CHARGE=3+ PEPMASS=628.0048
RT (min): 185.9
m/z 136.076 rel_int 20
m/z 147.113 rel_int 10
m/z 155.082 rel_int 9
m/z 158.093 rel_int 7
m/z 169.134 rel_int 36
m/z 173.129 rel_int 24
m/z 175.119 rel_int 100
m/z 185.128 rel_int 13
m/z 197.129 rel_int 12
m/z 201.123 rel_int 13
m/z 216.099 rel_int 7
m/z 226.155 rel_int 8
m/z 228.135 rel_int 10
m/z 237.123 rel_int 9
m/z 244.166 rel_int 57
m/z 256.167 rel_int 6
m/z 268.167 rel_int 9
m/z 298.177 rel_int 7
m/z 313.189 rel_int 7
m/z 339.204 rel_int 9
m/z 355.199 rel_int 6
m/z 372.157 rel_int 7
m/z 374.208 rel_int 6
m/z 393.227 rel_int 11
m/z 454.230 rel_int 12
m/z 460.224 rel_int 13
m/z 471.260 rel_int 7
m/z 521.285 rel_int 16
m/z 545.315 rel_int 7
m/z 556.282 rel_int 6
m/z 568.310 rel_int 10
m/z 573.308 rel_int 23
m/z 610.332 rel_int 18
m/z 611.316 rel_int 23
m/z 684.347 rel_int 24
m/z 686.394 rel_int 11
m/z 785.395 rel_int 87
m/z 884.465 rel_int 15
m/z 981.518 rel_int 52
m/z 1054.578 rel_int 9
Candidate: ALQM[Oxidation]LLSQPVTYQAFR
P(correct): 99%
Alternatives: none close
Mods: oxidation on M4
Formula: C85H136N22O24S
Calculated monoisotopic mass: 1880.9819 Da
Error: +5.7 ppm
Source protein: Bcl-2-like protein 13 (BCL2L13, Q9BXK5)
Position in protein: 122-137
Precursor neutral mass: 1880.993 Da
Order taken from the database: A1-L2, S7-Q8, A14-F15
Interpreted peaks: 175.119 -> y1, 393.227 -> y3, 521.285 -> y4, 684.347 -> y5, 785.395 -> y6, 884.465 -> y7, 981.518 -> y8, 185.128 -> b2, 313.189 -> b3, 460.224 -> b4, 573.308 -> b5, 686.394 -> b6, 158.093 -> y1-NH3, 556.282 -> b5-NH3, 545.315 -> a5, 169.134 -> int PV-CO, 173.129 -> int LS-CO, 197.129 -> int PV, 201.123 -> int LS, 216.099 -> int SQ, 298.177 -> int PVT, 136.076 -> imm. Y

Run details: The biological source of the sample is Homo sapiens. Sample conditions: material: cell line; strain: CAOV3. Proteins were proteolysed with trypsin. Fragmentation method: HCD.